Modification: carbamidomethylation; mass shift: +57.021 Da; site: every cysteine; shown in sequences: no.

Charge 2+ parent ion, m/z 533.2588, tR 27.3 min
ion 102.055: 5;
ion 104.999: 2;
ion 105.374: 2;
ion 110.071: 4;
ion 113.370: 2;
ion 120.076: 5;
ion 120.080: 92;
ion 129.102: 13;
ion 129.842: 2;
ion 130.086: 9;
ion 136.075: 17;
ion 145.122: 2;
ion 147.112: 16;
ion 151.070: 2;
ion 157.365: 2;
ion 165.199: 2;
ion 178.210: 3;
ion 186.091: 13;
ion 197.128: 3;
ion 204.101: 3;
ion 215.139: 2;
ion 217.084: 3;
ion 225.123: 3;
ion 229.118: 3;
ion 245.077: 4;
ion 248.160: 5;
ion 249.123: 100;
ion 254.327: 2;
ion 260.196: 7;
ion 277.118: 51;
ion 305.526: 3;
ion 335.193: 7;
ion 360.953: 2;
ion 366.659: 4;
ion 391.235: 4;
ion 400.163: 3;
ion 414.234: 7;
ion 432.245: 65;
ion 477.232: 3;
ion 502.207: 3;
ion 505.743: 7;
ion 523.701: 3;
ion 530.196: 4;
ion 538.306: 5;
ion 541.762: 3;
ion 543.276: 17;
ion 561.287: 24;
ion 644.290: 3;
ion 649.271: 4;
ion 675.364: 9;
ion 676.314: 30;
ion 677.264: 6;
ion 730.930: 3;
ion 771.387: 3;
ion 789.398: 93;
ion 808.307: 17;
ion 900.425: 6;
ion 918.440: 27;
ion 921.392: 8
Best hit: FELDEPSTK - 99%
Mods: none; Matched intensity: 77%; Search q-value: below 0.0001; Protein: YD repeat protein (Fjoh_0606, A5FMC0); Organism: Flavobacterium johnsoniae; Precursor neutral mass: 1064.503 Da
Explained peaks:
imm. E	102.055
imm. F	120.080
y1-H2O+	129.102
y1-NH3+	130.086
y1+	147.112
DE-CO internal	217.084
LD internal	229.118
DE internal	245.077
y2+	248.160
a2+	249.123
b2+	277.118
y3+	335.193
y4-H2O+	414.234
y4+	432.245
y5-H2O+	543.276
y5+	561.287
y6+	676.314
y7-H2O+	771.387
y7+	789.398
y8-H2O+	900.425
y8+	918.440
Probably co-isolated: GGYDHFMLK (2+), giving y2+ 260.196, y3+ 391.235, b5+ 530.196, y4+ 538.306, y5+ 675.364, b6+ 677.264, b7+ 808.307, b8+ 921.392

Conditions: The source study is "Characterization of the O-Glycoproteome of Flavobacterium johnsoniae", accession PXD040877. Source organism: Flavobacterium johnsoniae UW101. The sample: strain: UW101; extract: SDS-PAGE gel bands, trypsin digest. For digestion, trypsin was used. Measurements were performed with Orbitrap Fusion Lumos as the instrument.